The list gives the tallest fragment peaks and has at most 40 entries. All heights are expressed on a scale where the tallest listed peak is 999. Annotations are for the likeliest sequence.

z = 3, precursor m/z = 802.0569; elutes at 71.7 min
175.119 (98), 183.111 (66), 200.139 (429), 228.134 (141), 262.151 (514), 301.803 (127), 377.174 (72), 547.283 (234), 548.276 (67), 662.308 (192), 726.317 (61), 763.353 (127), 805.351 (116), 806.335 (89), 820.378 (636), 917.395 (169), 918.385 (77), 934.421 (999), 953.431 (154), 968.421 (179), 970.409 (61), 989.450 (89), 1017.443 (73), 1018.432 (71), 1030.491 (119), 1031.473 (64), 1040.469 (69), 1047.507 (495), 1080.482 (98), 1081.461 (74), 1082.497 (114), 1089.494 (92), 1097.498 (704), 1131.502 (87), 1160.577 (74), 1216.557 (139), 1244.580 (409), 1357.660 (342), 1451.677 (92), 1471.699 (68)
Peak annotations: 175.119 (y1 +R); 262.151 (y2 +S); 377.174 (y3 +D); 547.283 (y5 +AV); 662.308 (y6 +D); 763.353 (y7 +T); 820.378 (y8 +G); 934.421 (y9 +N); 1047.507 (y10 +I); 1160.577 (y11 +I); 228.134 (b2 +NI); 1040.469 (b9); 1097.498 (b10 +G); 1244.580 (b11 +F); 1357.660 (b12 +I); 917.395 (y9-NH3); 1030.491 (y10-NH3); 1080.482 (b10-NH3); 200.139 (a2)
Putative IDs:
1) NIDSLC[+57.0215]HISGFIINGTDAVDSR: 0.99
Molecular formula: C101H162N30O36S; Calculated mass: 2403.1489 Da; Error: -0.0 ppm; Bond coverage: 13 of 21; Cleavage: one end was not made by the enzyme

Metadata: Biological source: Sordaria macrospora. Conditions of this sample: strain: R19027 (wild type); genotype: wild type; genome: PRJNA391581; material: mycelium; time: 7 days; medium: BMM liquid medium; method: trypsin digestion, pH 8. Peptides were generated by digestion with trypsin.